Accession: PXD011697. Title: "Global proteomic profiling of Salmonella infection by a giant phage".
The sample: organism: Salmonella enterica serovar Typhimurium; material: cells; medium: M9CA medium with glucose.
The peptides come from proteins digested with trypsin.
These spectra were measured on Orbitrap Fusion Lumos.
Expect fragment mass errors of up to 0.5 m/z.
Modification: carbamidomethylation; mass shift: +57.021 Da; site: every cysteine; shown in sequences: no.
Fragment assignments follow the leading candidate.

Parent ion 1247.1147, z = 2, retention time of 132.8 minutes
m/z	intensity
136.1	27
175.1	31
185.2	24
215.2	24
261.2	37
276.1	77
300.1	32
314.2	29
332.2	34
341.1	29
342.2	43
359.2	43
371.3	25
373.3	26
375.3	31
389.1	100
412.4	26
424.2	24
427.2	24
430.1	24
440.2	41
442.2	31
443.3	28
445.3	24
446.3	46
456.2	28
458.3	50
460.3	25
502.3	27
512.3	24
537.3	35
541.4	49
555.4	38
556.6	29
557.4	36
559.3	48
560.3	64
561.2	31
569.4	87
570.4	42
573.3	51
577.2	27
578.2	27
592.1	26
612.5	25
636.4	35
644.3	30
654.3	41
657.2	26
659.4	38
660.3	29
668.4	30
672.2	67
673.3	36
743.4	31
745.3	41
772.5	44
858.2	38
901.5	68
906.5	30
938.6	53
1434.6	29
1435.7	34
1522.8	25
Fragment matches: y1 +R (175.1), y2 +T (276.1), y3 +V (375.3), y4 +A (446.3), y5 +N (560.3), y6 +V (659.4), y7 +I (772.5), y8 +E (901.5), y13 (1434.6), b2 +VD (215.2), b3 +V (314.2), b4 +G (371.3), b5 +S (458.3), b6 +T (559.3), b7 +L (672.2), b5-H2O (440.2), b7-H2O (654.3), a5 (430.1), a7 (644.3), a8 (743.4), y5 13C (561.2), b7 13C (673.3)
Peptide call: VDVGSTLVESAGETMDEIVNAVTR selected as M+1
ID confidence: high, 90%
Modified residues: none | Chemical formula: C103H174N28O41S | Theoretical neutral mass: 2491.2112 Da | Precursor neutral mass: 2492.215 Da (M+1 peak) | Order not fixed by the main ion series: V1-D2, V8-A11, G12-D16